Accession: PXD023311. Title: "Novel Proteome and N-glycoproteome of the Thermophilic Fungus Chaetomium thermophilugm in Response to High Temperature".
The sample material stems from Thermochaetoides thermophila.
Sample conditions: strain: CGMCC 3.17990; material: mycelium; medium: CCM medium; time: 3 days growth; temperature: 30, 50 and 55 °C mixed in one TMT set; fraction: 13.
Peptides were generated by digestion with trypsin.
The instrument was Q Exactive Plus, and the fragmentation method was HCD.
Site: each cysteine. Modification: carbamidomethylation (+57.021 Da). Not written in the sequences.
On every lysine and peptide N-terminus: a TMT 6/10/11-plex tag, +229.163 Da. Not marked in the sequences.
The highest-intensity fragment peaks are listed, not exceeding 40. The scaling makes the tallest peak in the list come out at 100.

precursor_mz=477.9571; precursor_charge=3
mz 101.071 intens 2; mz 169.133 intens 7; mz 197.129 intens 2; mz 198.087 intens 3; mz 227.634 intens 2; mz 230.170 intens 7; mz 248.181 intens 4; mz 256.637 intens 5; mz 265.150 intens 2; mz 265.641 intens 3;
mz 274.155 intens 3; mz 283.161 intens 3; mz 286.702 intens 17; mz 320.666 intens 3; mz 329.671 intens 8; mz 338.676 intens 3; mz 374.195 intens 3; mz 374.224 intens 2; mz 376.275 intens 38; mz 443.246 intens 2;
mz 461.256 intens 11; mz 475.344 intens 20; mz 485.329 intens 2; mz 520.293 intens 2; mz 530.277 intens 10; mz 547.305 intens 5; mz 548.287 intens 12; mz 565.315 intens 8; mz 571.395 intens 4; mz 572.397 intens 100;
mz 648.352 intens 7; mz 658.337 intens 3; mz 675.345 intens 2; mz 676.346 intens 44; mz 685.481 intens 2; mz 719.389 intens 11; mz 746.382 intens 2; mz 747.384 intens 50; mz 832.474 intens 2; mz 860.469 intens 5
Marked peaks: 376.275 y_1 +K; 475.344 y_2 +V; 572.397 y_3 +P; 286.702 y_3^2; 685.481 y_4 +L; 374.224 b_2 +SG; 461.256 b_3 +S; 548.287 b_4 +S; 676.346 b_5 +Q; 747.384 b_6 +A; 860.469 b_7 +L; 443.246 b_3-H2O; 530.277 b_4-H2O; 658.337 b_5-H2O; 520.293 a_4; 648.352 a_5; 719.389 a_6; 832.474 a_7; 169.133 int. PV-CO; 197.129 int. PV; 101.071 immonium Q; 230.170 cleaved tag
Match: SGSSQALPVK
Match confidence: confident
Alternative assignments: none
Theoretical neutral mass: 1430.8499 Da; Error: -0.3 ppm; Bond coverage: 8 of 9; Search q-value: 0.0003; Protein match: SH3b domain-containing protein (CTHT_0004310, G0RZV2); Residues: 253-262; Organism: Chaetomium thermophilum; Precursor neutral mass: 1430.849 Da; Stretches of unproven order: S1-G2